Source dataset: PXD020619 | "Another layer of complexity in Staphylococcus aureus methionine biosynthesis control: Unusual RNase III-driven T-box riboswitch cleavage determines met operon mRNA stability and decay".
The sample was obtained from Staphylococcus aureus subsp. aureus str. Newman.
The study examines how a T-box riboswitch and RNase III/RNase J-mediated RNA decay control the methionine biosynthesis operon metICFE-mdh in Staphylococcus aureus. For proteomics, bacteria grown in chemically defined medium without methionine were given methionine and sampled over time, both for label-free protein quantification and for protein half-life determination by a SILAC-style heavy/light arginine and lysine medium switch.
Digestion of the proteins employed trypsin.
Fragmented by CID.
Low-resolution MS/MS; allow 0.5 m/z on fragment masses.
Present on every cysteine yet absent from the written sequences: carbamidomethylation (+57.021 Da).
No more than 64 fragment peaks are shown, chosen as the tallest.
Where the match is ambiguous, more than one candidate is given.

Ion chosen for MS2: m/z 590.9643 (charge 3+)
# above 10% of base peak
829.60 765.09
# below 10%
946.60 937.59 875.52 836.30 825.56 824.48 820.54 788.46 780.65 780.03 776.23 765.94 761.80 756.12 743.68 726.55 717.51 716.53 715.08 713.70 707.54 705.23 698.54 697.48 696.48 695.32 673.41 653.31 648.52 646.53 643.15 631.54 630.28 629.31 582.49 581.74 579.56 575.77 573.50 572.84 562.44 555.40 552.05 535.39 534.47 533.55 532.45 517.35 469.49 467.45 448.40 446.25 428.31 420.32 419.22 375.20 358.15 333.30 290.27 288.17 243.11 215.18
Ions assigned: 765.09 y13^2+; 829.60 y14^2+ +E; 243.11 b2 +IE; 215.18 a2
Rank 1: IEDELYETAKFDGIK, probability 0.99
Formula: C80H123N17O28
Monoisotopic mass: 1769.8723 Da
Mass error: -0.7 ppm
Intensity explained: 46%
Backbone bonds with an ion: 2 of 14
Source protein: Enolase (eno, U5U523)
Measured neutral mass: 1769.871 Da
Stretches of unproven order: D3-K15